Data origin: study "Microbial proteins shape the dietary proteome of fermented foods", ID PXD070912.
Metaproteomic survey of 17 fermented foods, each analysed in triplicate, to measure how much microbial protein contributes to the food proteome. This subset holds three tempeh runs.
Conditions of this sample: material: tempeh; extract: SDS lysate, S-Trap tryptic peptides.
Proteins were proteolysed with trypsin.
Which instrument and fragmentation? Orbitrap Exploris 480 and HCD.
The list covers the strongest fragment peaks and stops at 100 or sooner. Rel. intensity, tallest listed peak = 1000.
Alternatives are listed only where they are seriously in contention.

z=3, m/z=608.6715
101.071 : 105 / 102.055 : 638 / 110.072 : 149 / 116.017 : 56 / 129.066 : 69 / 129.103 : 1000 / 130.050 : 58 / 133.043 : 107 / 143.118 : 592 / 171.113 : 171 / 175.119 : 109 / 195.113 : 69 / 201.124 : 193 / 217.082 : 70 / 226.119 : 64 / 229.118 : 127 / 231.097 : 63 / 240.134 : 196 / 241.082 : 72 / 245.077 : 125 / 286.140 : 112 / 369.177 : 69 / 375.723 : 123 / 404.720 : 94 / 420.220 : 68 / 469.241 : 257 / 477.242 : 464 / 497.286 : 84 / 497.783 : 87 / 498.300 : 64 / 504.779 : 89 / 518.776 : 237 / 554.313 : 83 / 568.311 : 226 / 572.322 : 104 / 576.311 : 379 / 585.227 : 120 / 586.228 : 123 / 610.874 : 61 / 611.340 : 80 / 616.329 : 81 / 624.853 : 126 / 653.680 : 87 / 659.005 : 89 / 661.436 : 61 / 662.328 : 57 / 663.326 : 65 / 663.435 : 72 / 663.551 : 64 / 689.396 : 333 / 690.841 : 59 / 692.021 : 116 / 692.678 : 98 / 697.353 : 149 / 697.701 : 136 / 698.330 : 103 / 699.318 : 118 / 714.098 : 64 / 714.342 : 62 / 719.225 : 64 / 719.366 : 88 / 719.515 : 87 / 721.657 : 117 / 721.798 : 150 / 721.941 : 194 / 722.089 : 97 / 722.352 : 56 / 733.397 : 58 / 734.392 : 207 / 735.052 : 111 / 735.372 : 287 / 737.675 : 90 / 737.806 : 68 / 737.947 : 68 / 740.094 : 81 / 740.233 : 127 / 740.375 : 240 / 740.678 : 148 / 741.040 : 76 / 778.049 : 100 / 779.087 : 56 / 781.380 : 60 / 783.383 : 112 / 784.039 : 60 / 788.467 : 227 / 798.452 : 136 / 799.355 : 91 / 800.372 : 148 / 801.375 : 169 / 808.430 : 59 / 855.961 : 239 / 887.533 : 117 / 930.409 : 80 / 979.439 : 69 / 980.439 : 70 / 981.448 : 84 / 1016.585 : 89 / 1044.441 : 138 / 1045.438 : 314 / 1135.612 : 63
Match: IDKSQVHEVVLVGGSTR [almost certain, 99%]
Matched intensity: 32%; Bond coverage: 10 of 16
Fragment assignments:
- 101.071: imm. Q
- 102.055: imm. E
- 110.072: imm. H
- 175.119: y1
- 201.124: a2
- 229.118: b2
- 404.720: b7 2+
- 420.220: y4
- 469.241: b8 2+
- 477.242: y5
- 518.776: b9 2+
- 568.311: b10 2+
- 576.311: y6
- 624.853: b11 2+
- 689.396: y7
- 788.467: y8
- 798.452: y15 2+
- 808.430: b7
- 855.961: y16 2+
- 887.533: y9
- 1016.585: y10
- 1135.612: b10